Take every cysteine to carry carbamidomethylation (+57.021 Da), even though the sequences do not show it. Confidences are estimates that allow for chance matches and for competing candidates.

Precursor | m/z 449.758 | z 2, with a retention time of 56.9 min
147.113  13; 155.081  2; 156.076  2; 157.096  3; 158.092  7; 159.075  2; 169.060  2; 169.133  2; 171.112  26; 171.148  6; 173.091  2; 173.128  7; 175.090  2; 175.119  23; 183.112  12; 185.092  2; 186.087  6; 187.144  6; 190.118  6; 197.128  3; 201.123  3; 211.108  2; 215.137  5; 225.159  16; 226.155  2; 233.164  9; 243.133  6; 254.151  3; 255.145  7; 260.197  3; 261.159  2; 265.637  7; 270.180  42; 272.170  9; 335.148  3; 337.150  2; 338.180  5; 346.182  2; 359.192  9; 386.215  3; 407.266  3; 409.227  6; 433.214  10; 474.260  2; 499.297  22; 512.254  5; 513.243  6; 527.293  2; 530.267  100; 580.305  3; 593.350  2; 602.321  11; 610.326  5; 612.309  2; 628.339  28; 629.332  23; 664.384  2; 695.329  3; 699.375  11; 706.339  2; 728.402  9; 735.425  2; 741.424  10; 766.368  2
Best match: GLVVPSGGGR, probability 0.99
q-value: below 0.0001; Protein: Nuclear pore complex protein Nup50 (NUP50, Q9UKX7); Observed mass: 897.501 Da; Stretches of unproven order: G1-L2
Labelled peaks: 157.096: internal PS-CO, 158.092: y1-NH3+, 169.133: internal VP-CO, 171.112: b2+, 175.119: y1+, 185.092: internal PS, 197.128: internal VP, 265.637: y6++, 270.180: b3+, 346.182: y4+, 433.214: y5+, 512.254: y6-H2O+, 513.243: y6-NH3+, 530.267: y6+, 612.309: y7-NH3+, 629.332: y7+, 728.402: y8+

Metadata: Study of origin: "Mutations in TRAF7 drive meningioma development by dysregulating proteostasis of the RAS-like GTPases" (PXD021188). Origin (species): Homo sapiens. Recorded for this sample: material: primary meningeal cells; extract: tryptic digest, total proteome. The digesting enzyme was trypsin. The measurements were made on Q Exactive HF.